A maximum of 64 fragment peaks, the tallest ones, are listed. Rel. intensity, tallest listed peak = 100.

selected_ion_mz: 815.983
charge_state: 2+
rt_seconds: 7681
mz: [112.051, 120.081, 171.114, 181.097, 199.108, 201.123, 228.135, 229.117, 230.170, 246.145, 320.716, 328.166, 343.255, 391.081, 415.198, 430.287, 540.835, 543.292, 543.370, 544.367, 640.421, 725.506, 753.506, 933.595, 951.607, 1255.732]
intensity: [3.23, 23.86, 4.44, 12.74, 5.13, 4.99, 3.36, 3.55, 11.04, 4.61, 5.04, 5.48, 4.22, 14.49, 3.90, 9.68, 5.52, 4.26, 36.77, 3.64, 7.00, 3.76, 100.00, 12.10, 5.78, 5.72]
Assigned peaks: {"y2 +NL": 246.145, "b1 +(tmt)-I": 343.255, "b2 +S": 430.287, "b3 +L": 543.370, "b4 +P": 640.421, "b5 +L": 753.506, "b7 +PT": 951.607, "y2-H2O": 228.135, "y2-NH3": 229.117, "b7-H2O": 933.595, "int PT-CO": 171.114, "int PT-H2O": 181.097, "int PT": 199.108, "int SL": 201.123, "immonium F": 120.081, "intact tag": 230.170}
Candidates:
1) (tmt)-ISLPLPTFSSLNL	0.99
Molecular formula: C74[13C]4H128N15[15N]O21
Protein: Vimentin (Vim, P20152)
Organism: Mus musculus
Precursor neutral mass: 1629.951 Da
Termini: one end was not made by the enzyme

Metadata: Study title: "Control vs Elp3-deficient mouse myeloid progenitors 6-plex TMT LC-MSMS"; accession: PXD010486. This one is from Mus musculus. FACS-sorted Lin- Sca1- Kit+ cells; RIPA lysis, methanol-chloroform precipitation, TCEP/iodoacetamide, trypsin; TMT 6-plex labelling, offline C18 reversed-phase fractionation into 10 pools; nanoLC C18, Q Exactive Plus, top-20 DDA HCD. Experimental condition: material: bone marrow myeloid progenitor cells (Lineage- Sca1- Kit+); genotypes mixed: control (Elp3 floxed) and Elp3-deficient (Elp3 floxed vav-iCre), 3 each. The protease used was trypsin.